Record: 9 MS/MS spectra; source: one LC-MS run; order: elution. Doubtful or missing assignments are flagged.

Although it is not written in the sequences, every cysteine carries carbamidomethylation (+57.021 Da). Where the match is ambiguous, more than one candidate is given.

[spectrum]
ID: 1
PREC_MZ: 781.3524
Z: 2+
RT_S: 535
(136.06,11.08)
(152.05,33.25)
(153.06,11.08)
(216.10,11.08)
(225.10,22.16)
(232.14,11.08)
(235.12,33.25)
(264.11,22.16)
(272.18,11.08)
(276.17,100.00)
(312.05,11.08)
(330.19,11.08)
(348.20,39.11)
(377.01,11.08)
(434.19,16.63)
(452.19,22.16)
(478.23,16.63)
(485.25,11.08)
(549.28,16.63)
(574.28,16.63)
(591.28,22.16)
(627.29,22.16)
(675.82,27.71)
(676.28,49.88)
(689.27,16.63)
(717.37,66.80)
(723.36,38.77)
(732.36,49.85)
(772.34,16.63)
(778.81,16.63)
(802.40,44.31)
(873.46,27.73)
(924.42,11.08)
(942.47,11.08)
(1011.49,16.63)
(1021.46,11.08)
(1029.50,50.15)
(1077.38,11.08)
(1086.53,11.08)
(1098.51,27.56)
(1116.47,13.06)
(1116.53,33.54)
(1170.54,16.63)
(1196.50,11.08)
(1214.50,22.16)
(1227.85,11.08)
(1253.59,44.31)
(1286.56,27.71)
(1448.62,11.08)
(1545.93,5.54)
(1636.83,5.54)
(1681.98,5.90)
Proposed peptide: IPHSSS(+79.97)APNLSDTR
ID confidence: 95%
Runners-up: nothing close
Calculated mass: 1560.6934 Da
Matched peaks: {"276.17": "y2", "478.23": "y4", "802.40": "y7", "873.46": "y8", "1214.50": "y11", "676.28": "y12++", "1448.62": "y13", "348.20": "b3", "689.27": "b6", "1286.56": "b12", "574.28": "y5-NH3", "942.47": "y9-H3PO4", "1029.50": "y10-H3PO4", "1116.53": "y11-H3PO4", "1196.50": "y11-H2O", "1253.59": "y12-H3PO4", "627.29": "y12-H3PO4++", "675.82": "y13-H3PO4++", "330.19": "b3-H2O", "591.28": "b6-H3PO4", "732.36": "precursor-H3PO4++", "772.34": "precursor-H2O++", "225.10": "HS internal", "235.12": "PH internal"}

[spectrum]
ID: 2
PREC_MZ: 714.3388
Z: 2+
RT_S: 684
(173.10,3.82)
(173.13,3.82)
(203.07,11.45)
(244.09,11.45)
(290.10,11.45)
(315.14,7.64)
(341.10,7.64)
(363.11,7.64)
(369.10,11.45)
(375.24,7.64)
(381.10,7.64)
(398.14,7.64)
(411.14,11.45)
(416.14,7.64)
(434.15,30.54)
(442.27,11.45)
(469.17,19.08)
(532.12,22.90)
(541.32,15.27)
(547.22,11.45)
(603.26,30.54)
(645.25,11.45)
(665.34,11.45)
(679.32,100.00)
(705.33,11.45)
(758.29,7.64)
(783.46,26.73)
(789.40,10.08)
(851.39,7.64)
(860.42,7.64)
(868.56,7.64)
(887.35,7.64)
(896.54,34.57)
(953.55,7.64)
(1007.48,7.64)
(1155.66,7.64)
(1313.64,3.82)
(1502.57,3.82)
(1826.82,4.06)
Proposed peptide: KAELVELLGSDS(+79.97)S
ID confidence: 40%
Runners-up: KAELVELLGS(+79.97)DSS [35%]; KAELVELLGSDSS(+79.97) [25%]
Matched peaks, taking the likeliest candidate: {"532.12": "y5", "758.29": "y7", "541.32": "b5", "783.46": "b7", "896.54": "b8", "953.55": "b9", "290.10": "y3-H3PO4", "434.15": "y5-H3PO4", "665.34": "precursor-H3PO4++", "705.33": "precursor-H2O++"}

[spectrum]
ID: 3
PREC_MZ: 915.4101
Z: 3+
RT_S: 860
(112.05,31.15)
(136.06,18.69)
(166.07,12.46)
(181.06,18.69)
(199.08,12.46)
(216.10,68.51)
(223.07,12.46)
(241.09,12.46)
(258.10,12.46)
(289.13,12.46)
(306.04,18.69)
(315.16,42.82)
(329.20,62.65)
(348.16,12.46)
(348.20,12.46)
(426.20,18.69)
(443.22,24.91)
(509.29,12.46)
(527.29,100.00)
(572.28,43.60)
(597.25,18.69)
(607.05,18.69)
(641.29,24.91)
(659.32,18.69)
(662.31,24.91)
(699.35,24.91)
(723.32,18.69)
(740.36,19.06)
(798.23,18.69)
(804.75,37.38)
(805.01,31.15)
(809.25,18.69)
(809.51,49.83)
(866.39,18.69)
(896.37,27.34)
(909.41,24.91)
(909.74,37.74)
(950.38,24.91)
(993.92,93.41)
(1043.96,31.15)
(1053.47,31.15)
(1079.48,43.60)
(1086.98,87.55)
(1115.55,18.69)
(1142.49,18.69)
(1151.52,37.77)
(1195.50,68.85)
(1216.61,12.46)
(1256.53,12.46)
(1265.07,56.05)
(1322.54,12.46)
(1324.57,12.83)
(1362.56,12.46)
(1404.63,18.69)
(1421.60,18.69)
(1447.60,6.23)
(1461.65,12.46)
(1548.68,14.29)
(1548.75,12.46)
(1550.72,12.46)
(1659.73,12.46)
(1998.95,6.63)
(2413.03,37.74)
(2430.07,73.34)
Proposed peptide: SQVQESVSNDTM(+15.99)VKPDSS(+79.97)TTPTPGR
ID confidence: 30%
Runners-up: SQVQESVSNDTM(+15.99)VKPDSSTT(+79.97)PTPGR [30%]; SQVQESVSNDTM(+15.99)VKPDS(+79.97)STTPTPGR [15%]; SQVQESVSNDTM(+15.99)VKPDSST(+79.97)TPTPGR [10%]
Matched peaks, taking the likeliest candidate: {"329.20": "y3", "527.29": "y5", "896.37": "y8", "1195.50": "y11", "662.31": "y12++", "993.92": "y18++", "1086.98": "y20++", "1151.52": "y21++", "2430.07": "y22", "1265.07": "y23++", "216.10": "b2", "443.22": "b4", "572.28": "b5", "1322.54": "b12", "1421.60": "b13", "509.29": "y5-H2O", "1404.63": "y13-H2O", "1142.49": "y21-H2O++", "2413.03": "y22-NH3", "1256.53": "y23-NH3++", "426.20": "b4-NH3", "641.29": "b6-H2O", "740.36": "b7-H2O", "909.41": "precursor-H2O+++", "909.74": "precursor-NH3+++"}

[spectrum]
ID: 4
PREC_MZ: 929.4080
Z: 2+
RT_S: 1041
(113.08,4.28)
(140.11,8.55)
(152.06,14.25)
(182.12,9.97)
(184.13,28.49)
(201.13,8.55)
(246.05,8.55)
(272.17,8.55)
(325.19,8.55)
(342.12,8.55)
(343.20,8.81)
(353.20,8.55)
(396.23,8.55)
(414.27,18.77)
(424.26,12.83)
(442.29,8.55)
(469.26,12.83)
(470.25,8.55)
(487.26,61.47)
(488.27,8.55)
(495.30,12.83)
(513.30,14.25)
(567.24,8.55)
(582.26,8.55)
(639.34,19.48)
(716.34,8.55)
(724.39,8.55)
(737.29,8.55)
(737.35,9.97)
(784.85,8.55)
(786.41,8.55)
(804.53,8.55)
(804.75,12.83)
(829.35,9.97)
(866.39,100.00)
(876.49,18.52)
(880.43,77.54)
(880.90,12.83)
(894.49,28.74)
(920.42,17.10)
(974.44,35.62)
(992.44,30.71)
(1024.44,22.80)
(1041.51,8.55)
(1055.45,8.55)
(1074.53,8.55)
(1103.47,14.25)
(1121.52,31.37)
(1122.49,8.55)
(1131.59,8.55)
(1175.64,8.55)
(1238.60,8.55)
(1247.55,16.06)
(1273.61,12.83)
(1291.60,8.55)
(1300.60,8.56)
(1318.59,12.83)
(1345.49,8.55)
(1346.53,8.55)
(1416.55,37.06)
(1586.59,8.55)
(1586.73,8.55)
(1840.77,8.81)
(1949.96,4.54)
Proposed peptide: TVAAVAGS(+79.97)PGTPTT(+79.97)PGSAR
ID confidence: 60%
Runners-up: TVAAVAGS(+79.97)PGT(+79.97)PTTPGSAR [20%]; TVAAVAGS(+79.97)PGTPT(+79.97)TPGSAR [10%]; TVAAVAGS(+79.97)PGTPTTPGS(+79.97)AR [10%]
Matched peaks, taking the likeliest candidate: {"487.26": "y5", "866.39": "y8", "1024.44": "y10", "1121.52": "y11", "1345.49": "y13", "1416.55": "y14", "829.35": "y17++", "272.17": "b3", "343.20": "b4", "513.30": "b6", "992.44": "b11", "469.26": "y5-H2O", "1103.47": "y11-H2O", "1247.55": "y13-H3PO4", "1318.59": "y14-H3PO4", "325.19": "b4-H2O", "424.26": "b5-H2O", "639.34": "b8-H3PO4", "894.49": "b11-H3PO4", "974.44": "b11-H2O", "880.43": "precursor-H3PO4++", "920.42": "precursor-H2O++"}

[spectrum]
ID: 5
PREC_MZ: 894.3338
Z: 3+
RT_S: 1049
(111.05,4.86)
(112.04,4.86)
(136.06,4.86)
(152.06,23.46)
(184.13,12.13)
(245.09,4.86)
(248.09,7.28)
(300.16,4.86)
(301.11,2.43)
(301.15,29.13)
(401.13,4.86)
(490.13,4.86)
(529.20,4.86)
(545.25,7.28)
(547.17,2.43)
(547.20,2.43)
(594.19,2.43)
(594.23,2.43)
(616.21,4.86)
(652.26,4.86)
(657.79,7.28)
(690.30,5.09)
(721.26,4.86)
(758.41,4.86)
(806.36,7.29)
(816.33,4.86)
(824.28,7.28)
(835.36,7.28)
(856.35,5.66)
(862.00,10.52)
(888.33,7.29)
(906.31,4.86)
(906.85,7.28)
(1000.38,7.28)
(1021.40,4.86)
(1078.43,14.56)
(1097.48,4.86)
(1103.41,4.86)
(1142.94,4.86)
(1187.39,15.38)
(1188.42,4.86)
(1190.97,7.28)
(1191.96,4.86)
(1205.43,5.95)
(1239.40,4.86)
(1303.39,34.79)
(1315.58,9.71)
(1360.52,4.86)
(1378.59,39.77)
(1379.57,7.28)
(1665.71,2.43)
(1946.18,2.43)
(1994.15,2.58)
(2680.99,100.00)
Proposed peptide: LADTS(+79.97)DGEM(+15.99)DGDPPYSHDHPM(+15.99)PQG
ID confidence: 65%
Runners-up: LADT(+79.97)SDGEM(+15.99)DGDPPYSHDHPM(+15.99)PQG [25%]
Matched peaks, taking the likeliest candidate: {"301.15": "y3", "545.25": "y5", "1021.40": "y9", "1378.59": "y12", "906.85": "y16++", "300.16": "b3", "1303.39": "b12", "1205.43": "b12-H3PO4", "1239.40": "b12-CH4SO", "888.33": "precursor-H2O+++", "2680.99": "precursor"}

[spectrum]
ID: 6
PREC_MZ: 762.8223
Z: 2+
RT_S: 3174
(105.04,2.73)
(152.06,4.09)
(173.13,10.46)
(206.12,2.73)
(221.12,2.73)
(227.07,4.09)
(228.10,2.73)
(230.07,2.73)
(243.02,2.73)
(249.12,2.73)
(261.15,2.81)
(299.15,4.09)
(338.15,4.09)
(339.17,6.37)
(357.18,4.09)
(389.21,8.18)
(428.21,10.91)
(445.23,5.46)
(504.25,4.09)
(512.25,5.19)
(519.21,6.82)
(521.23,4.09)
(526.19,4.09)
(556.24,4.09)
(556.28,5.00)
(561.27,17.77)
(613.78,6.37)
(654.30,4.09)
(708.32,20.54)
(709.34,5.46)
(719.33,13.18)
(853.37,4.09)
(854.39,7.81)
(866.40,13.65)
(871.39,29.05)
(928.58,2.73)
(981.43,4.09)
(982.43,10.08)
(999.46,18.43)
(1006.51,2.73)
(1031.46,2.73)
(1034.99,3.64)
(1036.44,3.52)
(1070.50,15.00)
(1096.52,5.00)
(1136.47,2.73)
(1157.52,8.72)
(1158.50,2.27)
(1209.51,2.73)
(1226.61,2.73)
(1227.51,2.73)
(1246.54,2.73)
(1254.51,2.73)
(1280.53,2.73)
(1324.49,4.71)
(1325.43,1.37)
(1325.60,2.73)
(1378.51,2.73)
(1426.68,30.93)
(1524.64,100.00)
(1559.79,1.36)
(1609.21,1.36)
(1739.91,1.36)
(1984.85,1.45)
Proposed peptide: SIS(+79.97)SAQYFGDQNK
ID confidence: 60%
Runners-up: S(+79.97)ISSAQYFGDQNK [35%]
Matched peaks, taking the likeliest candidate: {"261.15": "y2", "389.21": "y3", "504.25": "y4", "561.27": "y5", "708.32": "y6", "871.39": "y7", "999.46": "y8", "1070.50": "y9", "1157.52": "y10", "526.19": "b5", "1378.51": "b12", "853.37": "y7-H2O", "981.43": "y8-H2O", "982.43": "y8-NH3", "613.78": "y11-H3PO4++", "357.18": "b4-H3PO4", "428.21": "b5-H3PO4", "719.33": "b7-H3PO4", "866.40": "b8-H3PO4", "173.13": "a2", "1524.64": "precursor"}

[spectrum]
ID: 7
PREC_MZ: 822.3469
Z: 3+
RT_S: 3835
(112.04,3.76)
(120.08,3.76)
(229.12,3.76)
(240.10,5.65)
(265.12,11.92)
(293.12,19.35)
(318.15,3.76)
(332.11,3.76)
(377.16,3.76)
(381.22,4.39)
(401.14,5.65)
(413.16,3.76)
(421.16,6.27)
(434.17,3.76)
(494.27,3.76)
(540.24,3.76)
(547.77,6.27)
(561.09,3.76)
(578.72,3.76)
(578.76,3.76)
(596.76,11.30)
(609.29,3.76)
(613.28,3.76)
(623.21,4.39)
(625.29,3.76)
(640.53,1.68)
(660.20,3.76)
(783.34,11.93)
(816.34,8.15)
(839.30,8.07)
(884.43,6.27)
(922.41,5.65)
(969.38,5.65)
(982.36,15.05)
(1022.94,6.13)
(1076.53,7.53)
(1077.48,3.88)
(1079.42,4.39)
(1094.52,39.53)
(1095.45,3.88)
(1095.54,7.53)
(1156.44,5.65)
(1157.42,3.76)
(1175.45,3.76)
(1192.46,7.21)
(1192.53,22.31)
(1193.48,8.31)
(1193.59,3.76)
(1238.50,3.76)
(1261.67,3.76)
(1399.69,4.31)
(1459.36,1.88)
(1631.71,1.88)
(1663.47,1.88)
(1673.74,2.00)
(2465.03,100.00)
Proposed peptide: YEQSDSEFSTVPLTSSNS(+79.97)NHR
ID confidence: 70%
Runners-up: YEQSDSEFSTVPLTSS(+79.97)NSNHR [10%]; YEQSDSEFSTVPLTS(+79.97)SNSNHR [5%]
Matched peaks, taking the likeliest candidate: {"982.36": "y8", "1095.45": "y9", "1192.53": "y10", "596.76": "y10++", "1022.94": "y18++", "293.12": "b2", "421.16": "b3", "839.30": "b7", "609.29": "y5-H3PO4", "783.34": "y7-H3PO4", "1094.52": "y10-H3PO4", "547.77": "y10-H3PO4++", "1193.59": "y11-H3PO4", "1156.44": "b10-H2O", "1157.42": "b10-NH3", "265.12": "a2", "816.34": "precursor-H2O+++", "2465.03": "precursor", "332.11": "DSE internal", "120.08": "immonium F"}

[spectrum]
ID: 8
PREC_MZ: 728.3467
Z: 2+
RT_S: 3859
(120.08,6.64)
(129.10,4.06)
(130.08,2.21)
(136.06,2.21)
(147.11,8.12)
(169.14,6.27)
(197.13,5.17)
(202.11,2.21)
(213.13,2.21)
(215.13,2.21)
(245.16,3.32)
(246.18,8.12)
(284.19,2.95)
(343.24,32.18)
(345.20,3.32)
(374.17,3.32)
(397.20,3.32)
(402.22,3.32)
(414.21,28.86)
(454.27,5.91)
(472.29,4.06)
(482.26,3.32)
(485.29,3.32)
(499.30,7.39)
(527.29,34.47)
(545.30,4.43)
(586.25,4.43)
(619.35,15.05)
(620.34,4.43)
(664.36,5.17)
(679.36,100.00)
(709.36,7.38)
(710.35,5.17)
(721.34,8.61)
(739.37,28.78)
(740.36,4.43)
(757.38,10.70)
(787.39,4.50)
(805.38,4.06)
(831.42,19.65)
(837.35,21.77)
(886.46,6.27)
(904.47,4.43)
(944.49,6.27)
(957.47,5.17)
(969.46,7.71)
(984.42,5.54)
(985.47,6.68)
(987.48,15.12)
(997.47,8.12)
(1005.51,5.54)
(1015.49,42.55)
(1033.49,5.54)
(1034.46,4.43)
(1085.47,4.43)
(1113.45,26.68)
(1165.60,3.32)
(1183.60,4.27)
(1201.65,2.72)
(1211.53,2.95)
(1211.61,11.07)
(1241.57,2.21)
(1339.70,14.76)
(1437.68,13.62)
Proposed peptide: RTSS(+79.97)IPDFEPVK
ID confidence: 65%
Runners-up: RTS(+79.97)SIPDFEPVK [20%]; RT(+79.97)SSIPDFEPVK [10%]
Matched peaks, taking the likeliest candidate: {"147.11": "y1", "246.18": "y2", "343.24": "y3", "472.29": "y4", "619.35": "y5", "831.42": "y7", "944.49": "y8", "837.35": "b7", "984.42": "b8", "1113.45": "b9", "129.10": "y1-H2O", "130.08": "y1-NH3", "454.27": "y4-H2O", "414.21": "b4-H3PO4", "527.29": "b5-H3PO4", "739.37": "b7-H3PO4", "1015.49": "b9-H3PO4", "1211.61": "b11-H3PO4", "1085.47": "a9", "679.36": "precursor-H3PO4++", "169.14": "PV-CO internal", "197.13": "PV internal", "374.17": "FEP internal", "586.25": "PDFEP internal", "120.08": "immonium F"}

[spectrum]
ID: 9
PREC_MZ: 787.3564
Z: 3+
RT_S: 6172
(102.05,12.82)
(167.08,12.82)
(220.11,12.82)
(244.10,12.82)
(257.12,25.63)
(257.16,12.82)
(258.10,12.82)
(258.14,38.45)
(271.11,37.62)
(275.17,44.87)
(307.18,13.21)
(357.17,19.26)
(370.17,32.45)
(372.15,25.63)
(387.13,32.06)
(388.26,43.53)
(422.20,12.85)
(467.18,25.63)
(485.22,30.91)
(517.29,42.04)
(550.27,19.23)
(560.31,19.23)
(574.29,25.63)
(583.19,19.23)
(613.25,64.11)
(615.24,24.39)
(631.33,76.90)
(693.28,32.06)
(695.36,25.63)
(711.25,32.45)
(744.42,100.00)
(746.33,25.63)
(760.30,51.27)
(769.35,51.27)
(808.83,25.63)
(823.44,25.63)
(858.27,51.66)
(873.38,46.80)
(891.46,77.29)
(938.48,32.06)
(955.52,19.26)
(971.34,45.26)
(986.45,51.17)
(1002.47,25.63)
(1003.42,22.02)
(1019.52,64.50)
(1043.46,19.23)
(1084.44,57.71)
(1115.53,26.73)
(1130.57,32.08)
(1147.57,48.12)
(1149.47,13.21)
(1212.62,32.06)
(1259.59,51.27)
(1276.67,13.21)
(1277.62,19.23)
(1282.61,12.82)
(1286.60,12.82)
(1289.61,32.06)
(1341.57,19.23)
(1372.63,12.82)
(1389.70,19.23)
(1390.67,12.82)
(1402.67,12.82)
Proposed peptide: S(+79.97)NSVDQM(+15.99)LLEQQM(+15.99)LNELQK
ID confidence: 95%
Runners-up: SNS(+79.97)VDQM(+15.99)LLEQQM(+15.99)LNELQK [5%]
Calculated mass: 2359.0437 Da
Matched peaks, taking the likeliest candidate: {"275.17": "y2", "388.26": "y3", "631.33": "y5", "744.42": "y6", "891.46": "y7", "1019.52": "y8", "1147.57": "y9", "574.29": "y9++", "1389.70": "y11", "695.36": "y11++", "858.27": "b7", "971.34": "b8", "1084.44": "b9", "257.16": "y2-H2O", "258.14": "y2-NH3", "955.52": "y8-CH4SO", "1212.62": "y10-CH4SO", "1259.59": "y10-NH3", "370.17": "b4-H3PO4", "613.25": "b6-H3PO4", "760.30": "b7-H3PO4", "873.38": "b8-H3PO4", "986.45": "b9-H3PO4", "257.12": "QQ internal"}

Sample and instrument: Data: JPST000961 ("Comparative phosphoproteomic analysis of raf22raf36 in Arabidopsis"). Source species: Arabidopsis thaliana. The study examines how the Raf-like kinases Raf36 and Raf22, which act downstream of SnRK2 kinases, shape abscisic acid (ABA) signalling in Arabidopsis. Phosphoproteomes of wild-type and raf22raf36-1 double mutant plants were compared to find proteins phosphorylated downstream of these kinases. Phosphopeptide-enriched protein digests from Arabidopsis plants analysed by LC-MS/MS on a TripleTOF 5600. Protease: trypsin. For these measurements the instrument was TripleTOF 5600.